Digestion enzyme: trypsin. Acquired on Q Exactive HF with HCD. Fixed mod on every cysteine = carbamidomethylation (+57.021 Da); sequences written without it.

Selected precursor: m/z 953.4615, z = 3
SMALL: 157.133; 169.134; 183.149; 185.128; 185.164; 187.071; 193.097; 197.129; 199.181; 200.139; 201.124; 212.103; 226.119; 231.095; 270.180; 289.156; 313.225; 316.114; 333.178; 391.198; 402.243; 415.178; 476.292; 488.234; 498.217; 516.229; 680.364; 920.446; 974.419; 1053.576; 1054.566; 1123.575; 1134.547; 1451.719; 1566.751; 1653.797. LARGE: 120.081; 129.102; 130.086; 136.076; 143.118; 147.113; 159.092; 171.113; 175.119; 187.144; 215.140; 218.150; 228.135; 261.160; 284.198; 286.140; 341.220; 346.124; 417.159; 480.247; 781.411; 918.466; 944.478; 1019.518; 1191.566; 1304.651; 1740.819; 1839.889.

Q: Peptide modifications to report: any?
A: None to report.

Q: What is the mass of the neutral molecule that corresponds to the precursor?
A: 2857.363 Da, from (m/z − 1.00728) × 3.

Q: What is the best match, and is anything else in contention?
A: {"GILGYTEDAVVSSDFLGDTHTSIFDAK": "99%"}

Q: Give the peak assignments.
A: 147.113 = y1; 218.150 = y2; 333.178 = y3; 480.247 = y4; 680.364 = y6; 781.411 = y7; 918.466 = y8; 1134.547 = y10; 1191.566 = y11; 1304.651 = y12; 1451.719 = y13; 1566.751 = y14; 1653.797 = y15; 1740.819 = y16; 171.113 = b2; 284.198 = b3; 341.220 = b4; 920.446 = b9; 1019.518 = b10; 129.102 = y1-18; 130.086 = y1-17; 200.139 = y2-18; 201.124 = y2-17; 143.118 = a2; 313.225 = a4; 187.071 = internal-DA; 261.160 = internal-FL; 270.180 = internal-AVV; 286.140 = internal-DAV; 316.114 = internal-EDA; 346.124 = internal-TED; 120.081 = Imm-F; 136.076 = Imm-Y

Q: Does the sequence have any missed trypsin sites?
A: No site was missed.